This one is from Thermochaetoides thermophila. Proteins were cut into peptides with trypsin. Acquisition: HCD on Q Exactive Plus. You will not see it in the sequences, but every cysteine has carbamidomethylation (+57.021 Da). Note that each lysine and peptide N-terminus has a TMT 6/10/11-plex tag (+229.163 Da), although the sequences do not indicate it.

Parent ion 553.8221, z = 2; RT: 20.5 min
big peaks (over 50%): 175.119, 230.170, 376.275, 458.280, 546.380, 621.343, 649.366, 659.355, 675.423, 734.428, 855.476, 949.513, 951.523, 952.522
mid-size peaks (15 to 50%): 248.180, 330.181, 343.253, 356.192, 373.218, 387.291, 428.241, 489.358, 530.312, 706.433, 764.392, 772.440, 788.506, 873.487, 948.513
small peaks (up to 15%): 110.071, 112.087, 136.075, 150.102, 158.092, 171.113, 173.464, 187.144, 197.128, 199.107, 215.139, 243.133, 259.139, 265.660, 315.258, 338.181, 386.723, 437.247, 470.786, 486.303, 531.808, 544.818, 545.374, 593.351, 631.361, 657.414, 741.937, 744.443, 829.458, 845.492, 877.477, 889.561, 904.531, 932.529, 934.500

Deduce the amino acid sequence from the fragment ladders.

In neutral form, the 2+ precursor at m/z 553.8221 has a mass of 1105.630 Da.

Reading from the C-terminal end, the y series starts at water plus a proton (19.018):
y1 175.119: +156.101 = R
y3 373.218: +198.099 = a gap, perhaps P + T
y4 486.303: +113.085 = L/I
y5 649.366: +163.063 = Y
y6 764.392: +115.026 = D
Last y ion to MH+: 342.24 = L/I with the terminal +229.16

We read the b series from the N-terminus, starting from a proton (1.007):
b1 343.253: +342.246 = L/I with the terminal +229.16
b2 458.280: +115.027 = D
b3 621.343: +163.063 = Y
b4 734.428: +113.085 = L/I
b6 932.529: +198.101 = a gap, perhaps P + T
Step from the final b ion to the whole peptide (MH+ - H2O): 156.10 = R

Result: LDYL<gap 198.101>R, incomplete where a mass is shown. L is written for L/I.

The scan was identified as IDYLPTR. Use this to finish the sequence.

PT weighs 198.100, for the gap of 198.101.
Calculated mass 1105.633 Da; observed 1105.630 Da.

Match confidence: 0.98
Assignments: imm R-17 (112.087) | imm Y (136.075) | y1-17 (158.092) | y1 (175.119) | tag ion (230.170) | y2-17 (259.139) | a1 (315.258) | b1 (343.253) | y3-17 (356.192) | y3 (373.218) | b2 (458.280) | y4 (486.303) | precursor-18(2+) (544.818) | a3 (593.351) | b3 (621.343) | y5-18 (631.361) | y5 (649.366) | a4 (706.433) | b4 (734.428) | y6 (764.392) | a6 (904.531) | b6 (932.529)